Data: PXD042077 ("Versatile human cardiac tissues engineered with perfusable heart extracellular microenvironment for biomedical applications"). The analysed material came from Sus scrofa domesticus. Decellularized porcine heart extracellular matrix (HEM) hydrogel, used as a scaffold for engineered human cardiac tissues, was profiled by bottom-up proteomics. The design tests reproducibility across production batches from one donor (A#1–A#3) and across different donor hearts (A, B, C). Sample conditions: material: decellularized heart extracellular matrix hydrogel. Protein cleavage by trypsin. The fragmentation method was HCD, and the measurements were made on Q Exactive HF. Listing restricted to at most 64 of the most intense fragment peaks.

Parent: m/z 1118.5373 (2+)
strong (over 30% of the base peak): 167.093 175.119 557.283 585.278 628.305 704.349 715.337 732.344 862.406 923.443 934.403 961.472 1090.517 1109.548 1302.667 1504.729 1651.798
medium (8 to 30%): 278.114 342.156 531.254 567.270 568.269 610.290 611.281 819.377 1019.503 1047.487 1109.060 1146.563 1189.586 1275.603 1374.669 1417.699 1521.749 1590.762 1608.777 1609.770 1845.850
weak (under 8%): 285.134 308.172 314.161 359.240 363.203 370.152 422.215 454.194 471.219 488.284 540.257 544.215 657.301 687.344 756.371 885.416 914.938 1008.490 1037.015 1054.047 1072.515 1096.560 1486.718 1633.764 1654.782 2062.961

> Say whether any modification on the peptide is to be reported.
Yes. On the peptide: carbamidomethylation on H5.

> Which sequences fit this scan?
1) YGGLH(cam)FSDLVEVFSPPGSDR - 0.90

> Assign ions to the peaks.
175.12 → y1
278.11 → b3
308.17 → internal LH(cam)
314.16 → internal H(cam)F-CO
342.16 → internal H(cam)F
422.22 → internal GGLH(cam)
454.19 → internal PPGSD
531.25 → y5
544.22 → internal H(cam)FSD
557.28 → a5
567.27 → b5-H2O
585.28 → b5
610.29 → y6-H2O
611.28 → y6-NH3
628.31 → y6
704.35 → a6
715.34 → y7
732.34 → b6
819.38 → b7
862.41 → y8
914.94 → y16-NH3^2
923.44 → y16^2
934.40 → b8
961.47 → y9
1008.49 → y18^2
1037.02 → y19^2
1047.49 → b9
1072.52 → y10-H2O
1090.52 → y10
1146.56 → b10
1189.59 → y11
1275.60 → b11
1302.67 → y12
1374.67 → b12
1417.70 → y13
1486.72 → y14-H2O
1504.73 → y14
1521.75 → b13
1590.76 → b14-H2O
1608.78 → b14
1609.77 → b14 isotope
1651.80 → y15

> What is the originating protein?
Collagen alpha-2(VI) chain (A0A480W6C8), residues 104 to 123 (other genes whose proteins hold it: 11).